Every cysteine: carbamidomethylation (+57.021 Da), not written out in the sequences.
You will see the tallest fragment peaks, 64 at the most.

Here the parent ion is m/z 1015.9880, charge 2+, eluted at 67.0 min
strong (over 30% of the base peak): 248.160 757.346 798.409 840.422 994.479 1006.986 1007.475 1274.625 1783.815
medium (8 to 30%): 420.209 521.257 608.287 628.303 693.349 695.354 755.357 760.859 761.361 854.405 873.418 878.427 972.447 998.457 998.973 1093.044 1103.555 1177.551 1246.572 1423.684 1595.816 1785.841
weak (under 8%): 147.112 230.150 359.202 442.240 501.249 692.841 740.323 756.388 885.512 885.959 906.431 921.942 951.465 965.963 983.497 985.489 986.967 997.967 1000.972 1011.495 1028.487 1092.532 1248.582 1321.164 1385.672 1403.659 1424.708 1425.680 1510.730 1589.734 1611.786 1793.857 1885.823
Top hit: [Carbamyl]-IERGEEPPPEVFSTGDTK
Conf.: 0.99
PTMs: carbamylation on the N-terminus; Elemental formula: C87H135N23O33; Theoretical neutral mass: 2029.9593 Da; Cleavages seen: 13 of 17; Protein: AT-rich interactive domain-containing protein 1B (ARID1B, Q8NFD5); Organism: Homo sapiens; Residues whose order the peaks leave open: I1-E2, G4-E5, P9-E10, G15-D16
Peak assignments: 147.112 y1 | 230.150 y2-H2O | 248.160 y2 | 420.209 y4 | 442.240 b3 | 521.257 y5 | 608.287 y6 | 628.303 b5 | 740.323 b6-NH3 | 755.357 y7 | 757.346 b6 | 854.405 b7 | 873.418 y16++ | 951.465 b8 | 1006.986 precursor-H2O++ | 1007.475 precursor-NH3++ | 1177.551 b10 | 1274.625 y12 | 1385.672 y13-H2O | 1403.659 y13 | 1423.684 b12 | 1510.730 b13 | 1589.734 y15 | 1611.786 b14 | 1783.815 b16

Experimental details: Sample origin: Homo sapiens. His10-SUMO-2 conjugates purified in one step under denaturing conditions, digested, and analysed by label-free LC-MS/MS on a Q Exactive. Sample details: strain: U2OS; treatment: hydroxyurea; time: 24 h; extract: His10-SUMO-2 conjugate purification (denaturing). Proteins were subjected to digestion with trypsin. Fragmented by HCD.